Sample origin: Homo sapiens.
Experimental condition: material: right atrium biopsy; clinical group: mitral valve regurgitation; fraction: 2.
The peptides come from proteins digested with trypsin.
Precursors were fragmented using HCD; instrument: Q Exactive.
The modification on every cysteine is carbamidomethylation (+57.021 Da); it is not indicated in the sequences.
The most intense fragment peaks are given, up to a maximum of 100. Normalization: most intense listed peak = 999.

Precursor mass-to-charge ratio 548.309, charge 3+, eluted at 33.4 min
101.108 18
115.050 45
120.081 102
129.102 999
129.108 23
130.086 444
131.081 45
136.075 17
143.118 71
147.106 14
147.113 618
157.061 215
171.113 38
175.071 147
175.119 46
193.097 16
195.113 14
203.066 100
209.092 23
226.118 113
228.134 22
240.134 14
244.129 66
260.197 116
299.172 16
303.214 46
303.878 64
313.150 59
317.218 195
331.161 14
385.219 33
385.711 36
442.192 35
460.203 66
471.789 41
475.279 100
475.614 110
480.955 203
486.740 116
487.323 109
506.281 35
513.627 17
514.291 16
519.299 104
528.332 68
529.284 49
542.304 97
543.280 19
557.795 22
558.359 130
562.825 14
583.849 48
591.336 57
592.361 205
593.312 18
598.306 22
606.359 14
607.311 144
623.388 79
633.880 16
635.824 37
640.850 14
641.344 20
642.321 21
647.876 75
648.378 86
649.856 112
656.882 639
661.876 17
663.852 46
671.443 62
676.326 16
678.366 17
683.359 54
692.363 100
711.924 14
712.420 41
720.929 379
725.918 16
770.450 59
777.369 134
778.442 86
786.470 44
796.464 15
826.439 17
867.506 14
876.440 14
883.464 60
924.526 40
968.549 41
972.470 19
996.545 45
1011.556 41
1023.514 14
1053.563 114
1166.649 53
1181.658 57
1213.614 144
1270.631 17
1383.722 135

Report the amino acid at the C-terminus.
Lysine, i.e. K.

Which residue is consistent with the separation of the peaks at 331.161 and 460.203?
A difference of 129.042 is observed; it matches glutamate (E), residue mass 129.043.

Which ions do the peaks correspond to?
147.113: y1, 260.197: y2, 317.218: y3, 487.323: y5, 558.359: y6, 671.443: y7, 786.470: y8, 471.789: y9^2+, 528.332: y10^2+, 592.361: y11^2+, 656.882: y12^2+, 720.929: y13^2+, 480.955: y13^3+, 778.442: y14^2+, 519.299: y14^3+, 203.066: b2, 331.161: b3, 460.203: b4, 972.470: b8, 486.740: b8^2+, 543.280: b9^2+, 1213.614: b11, 607.311: b11^2+, 663.852: b12^2+, 1383.722: b13, 692.363: b13^2+, 129.102: y1-H2O, 130.086: y1-NH3, 583.849: y11-NH3^2+, 647.876: y12-H2O^2+, 711.924: y13-H2O^2+, 712.420: y13-NH3^2+, 313.150: b3-H2O, 442.192: b4-H2O, 598.306: b11-H2O^2+, 683.359: b13-H2O^2+, 175.071: a2, 542.304: prec-H2O^3+, 143.118: internal GI-CO, 171.113: internal GI, 228.134: internal GIG, 244.129: internal DK, 299.172: internal AGIG, 385.219: internal LRD, 101.108: Imm-K, 648.378: y12-H2O^2+ M+1

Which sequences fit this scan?
SDKEQLRDIAGIGLK
How sure: very strong